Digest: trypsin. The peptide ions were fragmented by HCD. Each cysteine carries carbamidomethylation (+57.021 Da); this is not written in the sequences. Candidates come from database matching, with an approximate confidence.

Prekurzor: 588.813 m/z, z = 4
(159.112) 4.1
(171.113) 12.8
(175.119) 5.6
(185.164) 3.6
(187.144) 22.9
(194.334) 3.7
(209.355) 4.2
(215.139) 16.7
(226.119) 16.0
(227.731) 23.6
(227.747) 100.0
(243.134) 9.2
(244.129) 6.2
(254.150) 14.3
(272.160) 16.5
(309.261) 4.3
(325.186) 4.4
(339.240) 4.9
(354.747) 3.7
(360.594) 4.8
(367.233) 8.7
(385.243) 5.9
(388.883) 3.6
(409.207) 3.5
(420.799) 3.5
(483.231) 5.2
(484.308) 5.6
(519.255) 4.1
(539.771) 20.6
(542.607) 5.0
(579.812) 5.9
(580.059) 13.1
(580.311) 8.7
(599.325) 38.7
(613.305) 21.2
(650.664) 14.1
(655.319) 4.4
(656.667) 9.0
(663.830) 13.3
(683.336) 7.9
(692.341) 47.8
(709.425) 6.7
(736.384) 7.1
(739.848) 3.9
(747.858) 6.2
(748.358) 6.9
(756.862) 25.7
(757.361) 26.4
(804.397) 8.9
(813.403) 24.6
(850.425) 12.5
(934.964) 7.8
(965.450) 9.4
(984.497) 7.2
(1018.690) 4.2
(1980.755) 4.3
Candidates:
  GLTIVGSVLEGTFLDNHPQAQR (confidence 0.99)
PTMs: none
Molecular formula: C103H166N30O33
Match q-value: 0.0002
Neutral mass: 2351.223 Da
Annotated peaks: y(1) (175.119), y(5) (599.325), y(6) (736.384), y(7) (850.425), y(8) (965.450), y(8)^2+ (483.231), y(9)^2+ (539.771), y(10)^2+ (613.305), y(10)^3+ (409.207), y(11)^2+ (663.830), y(12)^2+ (692.341), y(13)^2+ (756.862), y(14)^2+ (813.403), y(14)^3+ (542.607), y(17)^2+ (934.964), y(18)^2+ (984.497), y(18)^3+ (656.667), b(2) (171.113), b(3) (272.160), b(4) (385.243), b(5) (484.308), y(11)-NH3^2+ (655.319), y(12)-H2O^2+ (683.336), y(13)-H2O^2+ (747.858), y(14)-H2O^2+ (804.397), b(3)-H2O (254.150), b(4)-H2O (367.233), b(8)-H2O (709.425), internal LT-CO (187.144), internal LT (215.139), internal PQ (226.119), internal LE (243.134), internal VGS (244.129), y(13)-H2O^2+ isotope (748.358), y(13)^2+ isotope (757.361)